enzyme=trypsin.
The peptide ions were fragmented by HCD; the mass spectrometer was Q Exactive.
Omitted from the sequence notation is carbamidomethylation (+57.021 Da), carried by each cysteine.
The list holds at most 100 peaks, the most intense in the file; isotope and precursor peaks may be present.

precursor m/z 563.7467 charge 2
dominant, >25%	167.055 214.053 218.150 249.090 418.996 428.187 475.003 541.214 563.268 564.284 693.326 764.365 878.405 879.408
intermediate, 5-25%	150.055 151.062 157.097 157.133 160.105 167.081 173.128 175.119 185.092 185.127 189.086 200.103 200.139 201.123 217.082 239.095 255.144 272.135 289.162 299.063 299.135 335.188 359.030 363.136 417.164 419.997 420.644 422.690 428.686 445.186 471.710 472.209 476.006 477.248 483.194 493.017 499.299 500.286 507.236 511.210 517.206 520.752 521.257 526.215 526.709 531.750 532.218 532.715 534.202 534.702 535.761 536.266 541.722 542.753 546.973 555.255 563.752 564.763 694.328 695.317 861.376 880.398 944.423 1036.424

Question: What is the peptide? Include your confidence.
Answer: TM[Oxidation]NASECVAK
How sure: very high, 99%

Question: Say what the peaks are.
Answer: y8+ 878.405, y6+ 693.326, b2+ 249.090, y2+ 218.150, y8+ iso1 879.408, y7+ 764.365, y8-NH3+ 861.376, y4+ 477.248, b3+ 363.136, b2-CH4SO+ 185.092, parent-CH4SO++ 531.750, parent++ 563.752, y6+ iso1 694.328, y2-NH3+ 201.123, b3-CH4SO+ 299.135, y2-H2O+ 200.139

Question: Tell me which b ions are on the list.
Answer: b2 and b3.

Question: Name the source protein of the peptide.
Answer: Heat shock 70 kDa protein 15-like (LOC104247155, A0A1U7YQB1, Nicotiana sylvestris), residues 362 to 371; number of other genes with the same peptide: 6.

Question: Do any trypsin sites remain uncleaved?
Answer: No missed cleavages.

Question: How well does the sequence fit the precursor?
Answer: -0.5 ppm, based on a calculated m/z of 563.7470.